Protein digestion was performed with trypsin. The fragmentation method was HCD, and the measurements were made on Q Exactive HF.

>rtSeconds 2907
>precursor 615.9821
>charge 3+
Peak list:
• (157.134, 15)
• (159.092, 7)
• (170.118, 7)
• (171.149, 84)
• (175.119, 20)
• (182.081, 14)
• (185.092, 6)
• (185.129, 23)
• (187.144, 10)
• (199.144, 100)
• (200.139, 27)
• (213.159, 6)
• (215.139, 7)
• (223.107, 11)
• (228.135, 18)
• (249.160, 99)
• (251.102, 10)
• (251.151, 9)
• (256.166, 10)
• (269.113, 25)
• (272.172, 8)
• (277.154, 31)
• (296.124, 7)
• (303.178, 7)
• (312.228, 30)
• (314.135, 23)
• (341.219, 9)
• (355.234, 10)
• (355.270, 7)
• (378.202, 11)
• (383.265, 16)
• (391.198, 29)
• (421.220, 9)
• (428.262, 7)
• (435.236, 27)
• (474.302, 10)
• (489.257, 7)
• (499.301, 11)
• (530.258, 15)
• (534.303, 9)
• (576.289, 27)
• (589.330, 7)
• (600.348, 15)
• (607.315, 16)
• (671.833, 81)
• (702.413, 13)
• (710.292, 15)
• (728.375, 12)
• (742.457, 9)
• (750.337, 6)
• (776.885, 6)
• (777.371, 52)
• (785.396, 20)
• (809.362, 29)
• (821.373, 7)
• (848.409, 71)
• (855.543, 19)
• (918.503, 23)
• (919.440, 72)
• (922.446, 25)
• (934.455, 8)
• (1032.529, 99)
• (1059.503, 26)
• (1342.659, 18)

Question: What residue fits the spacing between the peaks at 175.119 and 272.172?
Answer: It works out to 97.053, which fits proline (P) (residue mass 97.053).

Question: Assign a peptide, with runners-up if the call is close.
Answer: YLNLPSVHLVC[Carbamidomethyl]DYPR (very strong)

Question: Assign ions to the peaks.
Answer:
y1 175.119
y2 272.172
y3 435.236
y5 710.292
y6 809.362
y7 922.446
y8 1059.503
y8++ 530.258
y11 1342.659
y11++ 671.833
y12++ 728.375
y13++ 785.396
b2 277.154
b3 391.198
y13-NH3++ 776.885
a2 249.160
LNL internal 341.219
PSVH internal 421.220
PSVHL internal 534.303

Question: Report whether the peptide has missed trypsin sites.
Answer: Count: 0.

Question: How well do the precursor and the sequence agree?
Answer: m/z calculated: 615.9821. Resulting error: +0.1 ppm.